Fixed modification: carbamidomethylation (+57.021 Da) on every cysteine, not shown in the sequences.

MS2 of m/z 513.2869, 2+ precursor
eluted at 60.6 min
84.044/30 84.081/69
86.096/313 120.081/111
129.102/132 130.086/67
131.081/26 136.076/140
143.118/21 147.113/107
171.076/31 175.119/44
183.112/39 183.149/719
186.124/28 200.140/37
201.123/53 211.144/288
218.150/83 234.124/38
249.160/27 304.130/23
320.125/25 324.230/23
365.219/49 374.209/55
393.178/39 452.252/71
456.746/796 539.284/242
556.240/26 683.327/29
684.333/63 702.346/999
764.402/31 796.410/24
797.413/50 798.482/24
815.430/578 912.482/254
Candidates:
1. LPIYSSFAK - 0.99
PTMs: none
Elemental formula: C50H76N10O13
Calculated monoisotopic mass: 1024.5593 Da
Error: -0.1 ppm
Organism: Pisum sativum
Measured neutral mass: 1024.559 Da
Annotation:
84.08: K-NH3 immonium
86.10: L/I immonium
120.08: F immonium
129.10: y1-H2O
130.09: y1-NH3
136.08: Y immonium
147.11: y1
183.15: a2
200.14: y2-H2O
201.12: y2-NH3
211.14: b2
218.15: y2
324.23: b3
365.22: y3
374.21: internal PIY
393.18: internal SSFA
452.25: y4
456.75: y8^2
539.28: y5
684.33: y6-H2O
702.35: y6
815.43: y7
912.48: y8

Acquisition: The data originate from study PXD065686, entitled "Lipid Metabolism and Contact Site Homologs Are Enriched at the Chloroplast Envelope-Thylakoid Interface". Sample from Lathyrus oleraceus. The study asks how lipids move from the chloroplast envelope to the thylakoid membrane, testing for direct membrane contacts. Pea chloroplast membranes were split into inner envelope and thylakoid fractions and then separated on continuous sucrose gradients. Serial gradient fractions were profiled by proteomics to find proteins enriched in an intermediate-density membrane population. Conditions of this sample: material: chloroplast membrane fraction; extract: sucrose gradient membrane fraction, in-gel tryptic digest. Enzyme: trypsin. Instrument used: Orbitrap Eclipse.